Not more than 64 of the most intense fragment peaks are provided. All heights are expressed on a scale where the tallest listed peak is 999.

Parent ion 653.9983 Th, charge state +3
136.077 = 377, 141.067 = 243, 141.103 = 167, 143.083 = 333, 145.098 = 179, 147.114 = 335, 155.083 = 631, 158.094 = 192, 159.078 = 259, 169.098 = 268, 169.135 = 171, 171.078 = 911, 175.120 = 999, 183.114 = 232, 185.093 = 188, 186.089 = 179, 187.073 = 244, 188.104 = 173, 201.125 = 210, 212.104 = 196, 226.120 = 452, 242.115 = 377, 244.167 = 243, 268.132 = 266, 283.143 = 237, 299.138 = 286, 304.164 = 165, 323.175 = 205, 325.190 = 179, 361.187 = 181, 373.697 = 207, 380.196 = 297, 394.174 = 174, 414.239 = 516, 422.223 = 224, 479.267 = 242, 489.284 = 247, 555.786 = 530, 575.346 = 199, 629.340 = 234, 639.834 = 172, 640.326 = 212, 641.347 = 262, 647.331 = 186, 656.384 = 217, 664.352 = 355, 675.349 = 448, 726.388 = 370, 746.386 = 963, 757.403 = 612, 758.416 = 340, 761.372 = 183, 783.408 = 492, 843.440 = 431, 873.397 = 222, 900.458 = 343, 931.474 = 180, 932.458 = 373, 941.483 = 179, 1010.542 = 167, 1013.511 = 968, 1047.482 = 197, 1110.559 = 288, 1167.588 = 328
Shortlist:
1. GEPGPAGVQGPP[+15.9949]GPAGEEGKR (high)
Mods: oxidation on P12
Molecular formula: C82H130N26O30
Calculated mass: 1958.9446 Da
Mass error: +14.5 ppm
Cleavages seen: 10 of 20
Order not shown by the fragments: G1-E2, P3-Q9, G16-E17, E18-K20
Fragment annotation: y1-NH3 at 158.094; a2 at 159.078; y1 at 175.120; b2 at 187.073; int GPA at 226.120; int GPP[+15.9949] at 268.132; int QGP at 283.143; int PGPA at 323.175; int PAGV at 325.190; y7(2+) at 373.697; int PGPAG at 380.196; y8(2+) at 422.223; int PGPAGV at 479.267; y4 at 489.284; y11(2+) at 555.786; y6 at 675.349; y7 at 746.386; y8 at 843.440; y9 at 900.458; y10 at 1013.511; y11 at 1110.559; y12 at 1167.588

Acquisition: The study covers Rattus norvegicus and Cavia porcellus. Whole cochlea protein extraction, SDS-PAGE separation (about 90 µg protein), in-gel trypsin digestion of gel slices; nanoLC (UltiMate 3000) on Q Exactive Orbitrap, data-dependent top-10 MS/MS, label-free. Sample conditions: run type: fraction series; material: cochlea (whole tissue); health: healthy; extract: SDS-PAGE in-gel trypsin digest; fraction: gel slice 2. Digested with trypsin. MS2 spectra: HCD, acquired on Q Exactive.